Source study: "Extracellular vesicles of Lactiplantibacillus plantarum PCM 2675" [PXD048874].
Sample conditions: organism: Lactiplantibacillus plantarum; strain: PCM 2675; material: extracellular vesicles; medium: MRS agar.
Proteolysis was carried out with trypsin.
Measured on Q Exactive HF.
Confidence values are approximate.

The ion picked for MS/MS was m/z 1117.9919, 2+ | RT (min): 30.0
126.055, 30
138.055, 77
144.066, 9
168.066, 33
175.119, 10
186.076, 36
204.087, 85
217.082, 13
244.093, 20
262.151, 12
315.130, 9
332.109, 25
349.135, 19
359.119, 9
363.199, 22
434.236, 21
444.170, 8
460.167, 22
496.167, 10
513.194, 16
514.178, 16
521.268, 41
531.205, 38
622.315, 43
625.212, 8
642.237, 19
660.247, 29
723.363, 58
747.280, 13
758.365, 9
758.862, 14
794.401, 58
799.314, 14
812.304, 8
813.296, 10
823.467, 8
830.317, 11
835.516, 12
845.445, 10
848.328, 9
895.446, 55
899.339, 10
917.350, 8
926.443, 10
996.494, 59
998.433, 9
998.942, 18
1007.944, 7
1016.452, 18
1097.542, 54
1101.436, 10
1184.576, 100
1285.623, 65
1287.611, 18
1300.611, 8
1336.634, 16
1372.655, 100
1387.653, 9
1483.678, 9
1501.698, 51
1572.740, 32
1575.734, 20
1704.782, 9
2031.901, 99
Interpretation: TDDQAESTSTTTATTSATSR + O-linked sugar of composition HexNAc1 (+203.079 Da) (site open), 90%
Measured neutral mass: 2233.969 Da
Matched peaks: 138.055 (ox HexNAc fragment), 144.066 (ox HexNAc fragment), 168.066 (ox HexNAc-2H2O), 175.119 (y1), 186.076 (ox HexNAc-H2O), 204.087 (ox HexNAc), 217.082 (b2), 244.093 (int DQ), 262.151 (y2), 315.130 (int DQA), 332.109 (b3), 359.119 (int DDQ), 363.199 (y3), 434.236 (y4), 444.170 (int DQAE), 460.167 (b4), 513.194 (b5-H2O), 514.178 (b5-NH3), 521.268 (y5), 531.205 (b5), 622.315 (y6), 642.237 (b6-H2O), 660.247 (b6), 723.363 (y7), 747.280 (b7), 794.401 (y8), 830.317 (b8-H2O), 848.328 (b8), 895.446 (y9), 917.350 (b9-H2O), 996.494 (y10), 1016.452 (Y0²⁺), 1097.542 (y11), 1184.576 (y12), 1285.623 (y13), 1372.655 (y14), 1483.678 (y15-H2O), 1501.698 (y15), 1572.740 (y16), 2031.901 (Y0)